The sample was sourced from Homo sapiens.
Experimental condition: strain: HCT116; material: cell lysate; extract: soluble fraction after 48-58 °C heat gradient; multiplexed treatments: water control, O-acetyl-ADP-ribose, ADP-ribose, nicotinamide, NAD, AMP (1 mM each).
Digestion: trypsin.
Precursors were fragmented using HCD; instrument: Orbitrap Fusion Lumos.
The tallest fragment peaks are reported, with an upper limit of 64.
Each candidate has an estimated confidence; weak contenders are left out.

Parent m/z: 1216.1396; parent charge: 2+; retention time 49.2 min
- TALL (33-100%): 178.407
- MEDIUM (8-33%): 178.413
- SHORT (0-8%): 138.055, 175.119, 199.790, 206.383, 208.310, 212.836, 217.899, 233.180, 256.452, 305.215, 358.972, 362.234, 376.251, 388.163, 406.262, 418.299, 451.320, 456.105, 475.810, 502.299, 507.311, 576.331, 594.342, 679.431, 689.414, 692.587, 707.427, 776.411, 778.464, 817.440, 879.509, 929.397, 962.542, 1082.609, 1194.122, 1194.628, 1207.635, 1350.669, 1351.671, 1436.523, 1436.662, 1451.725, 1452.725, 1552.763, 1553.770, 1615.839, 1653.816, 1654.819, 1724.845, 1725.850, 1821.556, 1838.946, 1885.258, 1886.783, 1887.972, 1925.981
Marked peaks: 175.119: y1, 502.299: y4, 817.440: y7, 1350.669: y12, 1451.725: y13, 1552.763: y14, 1653.816: y15, 1724.845: y16, 406.262: b1, 507.311: b2, 594.342: b3, 707.427: b4, 778.464: b5, 879.509: b6, 576.331: b3-H2O, 689.414: b4-H2O, 962.542: b7-H2O, 679.431: a4, 1207.635: prec-NH3²⁺, 305.215: whole tag, 1351.671: y12 iso1, 1452.725: y13 iso1, 1553.770: y14 iso1, 1725.850: y16 iso1
Peptide matches:
* [TMTpro]-TTSIATTTTTTTESVEEVVR [high]
Monoisotopic mass: 2430.2662 Da; Intensity explained: 30%; Cleavages seen: 11 of 19; Species: Homo sapiens; Stretches of unproven order: T9-E13, S14-E16, E17-V19